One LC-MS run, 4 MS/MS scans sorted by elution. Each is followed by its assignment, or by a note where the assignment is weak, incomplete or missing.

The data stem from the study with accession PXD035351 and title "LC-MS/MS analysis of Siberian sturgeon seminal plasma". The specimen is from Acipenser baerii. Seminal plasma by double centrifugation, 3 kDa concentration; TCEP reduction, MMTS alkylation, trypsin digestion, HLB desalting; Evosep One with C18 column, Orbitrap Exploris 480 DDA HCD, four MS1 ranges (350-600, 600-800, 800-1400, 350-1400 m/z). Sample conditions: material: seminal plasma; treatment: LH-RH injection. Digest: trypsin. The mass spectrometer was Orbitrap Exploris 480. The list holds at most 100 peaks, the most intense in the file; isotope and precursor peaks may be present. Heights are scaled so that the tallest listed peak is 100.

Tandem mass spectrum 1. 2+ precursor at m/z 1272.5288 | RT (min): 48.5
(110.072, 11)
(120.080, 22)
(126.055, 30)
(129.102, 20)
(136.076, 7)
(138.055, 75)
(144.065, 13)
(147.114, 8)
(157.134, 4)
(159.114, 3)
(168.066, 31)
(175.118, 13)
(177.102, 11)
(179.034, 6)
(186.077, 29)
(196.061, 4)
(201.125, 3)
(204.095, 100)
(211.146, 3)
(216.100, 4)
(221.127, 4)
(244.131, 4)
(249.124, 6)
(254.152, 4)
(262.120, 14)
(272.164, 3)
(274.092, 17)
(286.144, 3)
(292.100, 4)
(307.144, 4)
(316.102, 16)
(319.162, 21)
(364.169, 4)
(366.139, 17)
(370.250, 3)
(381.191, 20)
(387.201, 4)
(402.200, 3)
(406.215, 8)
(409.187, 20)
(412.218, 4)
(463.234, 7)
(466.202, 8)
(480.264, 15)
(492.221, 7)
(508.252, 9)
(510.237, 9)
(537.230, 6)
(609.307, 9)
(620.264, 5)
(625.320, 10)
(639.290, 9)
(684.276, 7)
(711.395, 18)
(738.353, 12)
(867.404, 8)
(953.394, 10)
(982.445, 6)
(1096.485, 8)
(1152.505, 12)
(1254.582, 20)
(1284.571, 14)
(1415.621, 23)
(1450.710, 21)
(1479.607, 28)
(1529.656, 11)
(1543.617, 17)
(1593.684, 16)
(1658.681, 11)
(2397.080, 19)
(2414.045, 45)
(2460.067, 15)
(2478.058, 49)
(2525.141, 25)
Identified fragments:
  147.114 y1+
  319.162 y3+
  466.202 y4+
  537.230 y5+
  1529.656 y14+
  262.120 b3+
  409.187 b4+
  508.252 b5+
  609.307 b6+
  129.102 y1-H2O+
  402.200 y4-CH4SO+
  177.102 a2+
  381.191 a4+
  480.264 a5+
  120.080 Imm-F
  136.076 Imm-Y
Rank 1: GFGFVTYENTEDAKDAMMAM(ox)N(deam)GK
Chance of being right: 0.30
Also possible: anything else, probability 0.70
Observed mass: 2543.043 Da

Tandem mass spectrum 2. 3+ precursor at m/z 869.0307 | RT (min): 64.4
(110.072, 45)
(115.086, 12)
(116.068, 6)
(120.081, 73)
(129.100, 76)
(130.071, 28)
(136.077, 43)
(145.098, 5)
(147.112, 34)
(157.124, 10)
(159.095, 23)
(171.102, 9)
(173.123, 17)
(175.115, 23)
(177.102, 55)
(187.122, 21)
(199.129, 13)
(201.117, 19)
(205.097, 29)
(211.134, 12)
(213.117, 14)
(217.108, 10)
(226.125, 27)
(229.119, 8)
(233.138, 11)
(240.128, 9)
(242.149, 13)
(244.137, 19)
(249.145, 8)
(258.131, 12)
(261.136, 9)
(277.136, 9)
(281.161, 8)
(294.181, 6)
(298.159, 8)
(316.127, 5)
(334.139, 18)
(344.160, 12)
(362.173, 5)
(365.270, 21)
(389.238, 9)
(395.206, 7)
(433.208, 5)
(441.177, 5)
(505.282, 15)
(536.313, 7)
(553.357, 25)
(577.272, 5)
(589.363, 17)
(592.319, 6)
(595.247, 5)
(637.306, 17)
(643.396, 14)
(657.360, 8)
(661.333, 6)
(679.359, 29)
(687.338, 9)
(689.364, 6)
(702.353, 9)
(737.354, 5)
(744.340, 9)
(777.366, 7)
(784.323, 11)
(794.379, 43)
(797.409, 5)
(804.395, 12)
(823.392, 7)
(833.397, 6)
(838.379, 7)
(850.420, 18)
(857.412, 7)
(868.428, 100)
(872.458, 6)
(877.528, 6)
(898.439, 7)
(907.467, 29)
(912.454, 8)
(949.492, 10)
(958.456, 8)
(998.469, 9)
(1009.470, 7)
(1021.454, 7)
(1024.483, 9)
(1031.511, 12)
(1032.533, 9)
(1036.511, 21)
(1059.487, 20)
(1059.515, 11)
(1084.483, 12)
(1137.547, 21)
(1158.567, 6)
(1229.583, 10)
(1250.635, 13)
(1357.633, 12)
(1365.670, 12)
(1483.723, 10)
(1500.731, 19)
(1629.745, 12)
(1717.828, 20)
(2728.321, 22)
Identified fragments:
  395.206 y3+
  679.359 y6+
  794.379 y7+
  907.467 y8+
  1036.511 y9+
  1137.547 y10+
  1250.635 y11+
  1365.670 y12+
  777.366 y7-NH3+
  804.395 y14-H2O++
  136.077 Imm-Y
  159.095 Imm-W
Rank 1: M(ox)EDGWDTEPYN(deam)LTEIN(deam)GNLYGR
Chance of being right: 0.40
Also possible: MEDGW(ox)DTEPYN(deam)LTEIN(deam)GNLYGR, probability 0.40; MEDGWDTEP(ox)YN(deam)LTEIN(deam)GNLYGR, probability 0.10
Localization is not certain.
Observed mass: 2604.070 Da

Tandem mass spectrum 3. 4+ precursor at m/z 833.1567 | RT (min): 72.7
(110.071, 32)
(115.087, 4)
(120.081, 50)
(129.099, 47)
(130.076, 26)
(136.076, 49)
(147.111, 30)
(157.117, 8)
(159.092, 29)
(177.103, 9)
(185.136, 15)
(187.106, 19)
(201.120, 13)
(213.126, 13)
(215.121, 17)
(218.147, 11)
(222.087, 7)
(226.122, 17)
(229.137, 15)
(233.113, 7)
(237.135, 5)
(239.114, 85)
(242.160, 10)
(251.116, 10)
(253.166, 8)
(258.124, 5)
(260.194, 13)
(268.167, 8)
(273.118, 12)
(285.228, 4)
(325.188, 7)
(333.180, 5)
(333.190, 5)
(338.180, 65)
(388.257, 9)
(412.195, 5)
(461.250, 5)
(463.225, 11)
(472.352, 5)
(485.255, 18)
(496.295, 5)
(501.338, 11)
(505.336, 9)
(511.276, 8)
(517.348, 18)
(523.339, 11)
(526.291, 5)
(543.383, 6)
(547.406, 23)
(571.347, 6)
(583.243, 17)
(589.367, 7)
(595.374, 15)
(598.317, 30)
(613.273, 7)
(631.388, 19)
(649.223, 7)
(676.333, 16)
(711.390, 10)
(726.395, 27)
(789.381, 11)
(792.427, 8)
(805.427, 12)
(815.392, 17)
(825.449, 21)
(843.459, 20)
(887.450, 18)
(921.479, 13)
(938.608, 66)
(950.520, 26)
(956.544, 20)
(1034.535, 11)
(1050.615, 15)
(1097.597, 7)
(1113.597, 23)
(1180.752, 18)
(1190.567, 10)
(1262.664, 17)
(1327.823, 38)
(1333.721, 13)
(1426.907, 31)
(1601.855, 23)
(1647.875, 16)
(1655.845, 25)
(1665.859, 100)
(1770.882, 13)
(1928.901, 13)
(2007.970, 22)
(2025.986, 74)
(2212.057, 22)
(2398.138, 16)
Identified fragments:
  333.190 y3+
  461.250 y4+
  598.317 y5+
  711.390 y6+
  1262.664 y10+
  1333.721 y11+
  1655.845 y14+
  1770.882 y15+
  1928.901 y17+
  2025.986 y18+
  2212.057 y20+
  2398.138 y21+
  130.076 y2-NH3++
  1097.597 y9-H2O+
  2007.970 y18-H2O+
  1190.567 y21-H2O++
  815.392 b8-H2O+
  187.106 a2+
  268.167 int(GPI)
  496.295 int(PIVW)
  110.071 Imm-H
  120.081 Imm-F
  136.076 Imm-Y
  159.092 Imm-W
Rank 1: VDYSTGPIVWGEPGTN(deam)GQHAFYQLIHQGTR
Chance of being right: 0.85
Also possible: anything else, probability 0.15
Matched intensity: 30%
Observed mass: 3328.598 Da

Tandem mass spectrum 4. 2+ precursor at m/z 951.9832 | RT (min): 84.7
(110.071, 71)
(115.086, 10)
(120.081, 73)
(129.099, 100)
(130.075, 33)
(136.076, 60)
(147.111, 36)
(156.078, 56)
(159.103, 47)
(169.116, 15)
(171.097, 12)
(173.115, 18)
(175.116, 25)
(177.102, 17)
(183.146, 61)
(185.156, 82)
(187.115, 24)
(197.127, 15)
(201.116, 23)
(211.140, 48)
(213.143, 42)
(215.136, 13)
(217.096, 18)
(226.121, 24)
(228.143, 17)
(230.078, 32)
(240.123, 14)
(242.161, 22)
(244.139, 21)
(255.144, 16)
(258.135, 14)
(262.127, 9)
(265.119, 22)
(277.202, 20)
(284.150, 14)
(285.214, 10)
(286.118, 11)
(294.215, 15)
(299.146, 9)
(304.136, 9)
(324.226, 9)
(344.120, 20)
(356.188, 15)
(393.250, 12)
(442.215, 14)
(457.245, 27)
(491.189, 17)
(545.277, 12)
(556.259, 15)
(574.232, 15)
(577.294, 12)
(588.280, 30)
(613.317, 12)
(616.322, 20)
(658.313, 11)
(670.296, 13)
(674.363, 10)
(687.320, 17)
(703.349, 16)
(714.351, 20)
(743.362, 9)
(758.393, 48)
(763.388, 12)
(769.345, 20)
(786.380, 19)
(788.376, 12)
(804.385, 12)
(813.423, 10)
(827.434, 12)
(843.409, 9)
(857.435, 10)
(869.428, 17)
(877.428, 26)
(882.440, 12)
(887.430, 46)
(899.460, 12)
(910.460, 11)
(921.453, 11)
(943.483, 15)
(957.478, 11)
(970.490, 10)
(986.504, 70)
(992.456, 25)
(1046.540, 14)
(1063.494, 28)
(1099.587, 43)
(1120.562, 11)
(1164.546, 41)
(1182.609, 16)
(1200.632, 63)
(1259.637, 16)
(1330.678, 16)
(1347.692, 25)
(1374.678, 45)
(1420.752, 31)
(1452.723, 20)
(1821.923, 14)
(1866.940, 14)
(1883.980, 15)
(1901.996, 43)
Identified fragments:
  156.078 y1+
  255.144 y2+
  356.188 y3+
  457.245 y4+
  588.280 y5+
  758.393 y7+
  887.430 y8+
  986.504 y9+
  1099.587 y10+
  1200.632 y11+
  1347.692 y12+
  674.363 y12++
  703.349 b6+
  804.385 b7+
  869.428 y8-H2O+
  1182.609 y11-H2O+
  786.380 b7-H2O+
  899.460 b8-H2O+
  943.483 p-NH3++
  344.120 int(NDN)
  491.189 int(NDNF)
  110.071 Imm-H
  120.081 Imm-F
Rank 1: VINDNFTIVEGLMTTVH
Chance of being right: 0.99
Also possible: none
Matched intensity: 31%
Observed mass: 1901.952 Da
Cleavage: one end was not made by the enzyme